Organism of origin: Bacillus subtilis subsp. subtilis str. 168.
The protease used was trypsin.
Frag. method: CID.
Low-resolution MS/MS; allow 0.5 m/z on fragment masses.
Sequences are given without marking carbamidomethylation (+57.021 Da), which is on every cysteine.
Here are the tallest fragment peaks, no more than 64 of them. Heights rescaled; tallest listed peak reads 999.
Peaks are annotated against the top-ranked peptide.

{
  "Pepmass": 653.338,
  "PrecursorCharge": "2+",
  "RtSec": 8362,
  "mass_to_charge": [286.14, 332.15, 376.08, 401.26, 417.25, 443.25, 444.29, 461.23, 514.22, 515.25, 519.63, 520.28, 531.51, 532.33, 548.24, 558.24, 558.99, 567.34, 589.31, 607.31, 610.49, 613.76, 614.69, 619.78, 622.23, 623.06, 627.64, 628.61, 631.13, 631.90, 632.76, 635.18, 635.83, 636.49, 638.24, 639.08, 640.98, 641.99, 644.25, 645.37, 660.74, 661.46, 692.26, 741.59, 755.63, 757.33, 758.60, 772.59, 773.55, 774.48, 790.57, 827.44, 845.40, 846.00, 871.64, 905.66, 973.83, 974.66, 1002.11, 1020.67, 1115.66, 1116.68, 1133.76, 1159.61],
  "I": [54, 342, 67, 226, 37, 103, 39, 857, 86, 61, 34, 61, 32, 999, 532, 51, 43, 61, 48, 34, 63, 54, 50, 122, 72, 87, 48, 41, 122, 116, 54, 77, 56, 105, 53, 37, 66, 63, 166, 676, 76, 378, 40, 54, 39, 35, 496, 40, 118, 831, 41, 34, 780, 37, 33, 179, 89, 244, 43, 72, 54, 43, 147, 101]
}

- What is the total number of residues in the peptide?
  It contains 11 residues.

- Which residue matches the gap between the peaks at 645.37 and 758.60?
  With a residue mass of 113.08, leucine or isoleucine (L/I) matches the gap of 113.23.

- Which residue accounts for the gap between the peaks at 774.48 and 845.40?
  The residue matching the gap of 70.92 is alanine (A), residue mass 71.04.

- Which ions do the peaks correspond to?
  y3 = 332.15, y4 = 461.23, y5 = 532.33, y6 = 645.37, y7 = 758.60, y8 = 905.66, y9 = 1020.67, y10 = 1133.76, y10^2 = 567.34, b2 = 286.14, b3 = 401.26, b4 = 548.24, b5 = 661.46, b6 = 774.48, b7 = 845.40, b8 = 974.66, b10 = 1159.61, y4-H2O = 443.25, y5-H2O = 514.22, y10-H2O = 1115.66, b7-H2O = 827.44, a4 = 520.28, precursor-H2O^2 = 644.25

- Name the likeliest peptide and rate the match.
  (+43.01)-ELDFLLAENAK
Estimated confidence: 90%
Other candidates: -

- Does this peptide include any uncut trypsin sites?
  Missed cleavages: none.

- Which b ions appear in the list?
  b2, b3, b4, b5, b6, b7, b8 and b10.